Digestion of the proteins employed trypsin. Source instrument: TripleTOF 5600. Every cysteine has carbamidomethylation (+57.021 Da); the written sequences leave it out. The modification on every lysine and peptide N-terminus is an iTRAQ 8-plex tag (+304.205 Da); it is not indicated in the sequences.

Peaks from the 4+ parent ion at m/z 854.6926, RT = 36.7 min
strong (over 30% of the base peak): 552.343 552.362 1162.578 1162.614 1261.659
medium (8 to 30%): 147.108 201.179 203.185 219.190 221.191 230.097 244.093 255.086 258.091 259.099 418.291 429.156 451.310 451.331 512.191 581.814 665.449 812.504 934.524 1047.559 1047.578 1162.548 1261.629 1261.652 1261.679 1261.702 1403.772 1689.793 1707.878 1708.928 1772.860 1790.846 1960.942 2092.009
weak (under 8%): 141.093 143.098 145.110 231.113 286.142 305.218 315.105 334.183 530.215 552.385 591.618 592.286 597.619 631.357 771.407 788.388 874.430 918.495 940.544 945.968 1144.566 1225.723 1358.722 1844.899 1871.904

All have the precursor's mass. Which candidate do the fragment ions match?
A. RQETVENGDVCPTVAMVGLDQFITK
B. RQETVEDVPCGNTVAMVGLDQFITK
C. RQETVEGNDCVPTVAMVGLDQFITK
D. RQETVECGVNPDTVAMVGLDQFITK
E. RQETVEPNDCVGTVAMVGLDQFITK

Answer: B
A count of matched b and y ions gives 10 for A, 15 for B, 10 for C, 10 for D and 10 for E.

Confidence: secure, 99%
Peak labels: b7+ (1162.614); b8+ (1261.659); y2+ (552.362); y1+ (451.310); b7++ (581.814); y3+ (665.449); b15+ (1960.942); internal-PCGN (429.156); b13-H2O+ (1772.860); b12+ (1689.793); y13-H2O+ (1708.928); b13+ (1790.846); y4+ (812.504); b16+ (2092.009); b6+ (1047.578); y8+ (1225.723); b14-H2O+ (1871.904); b9+ (1358.722); b11++ (788.388)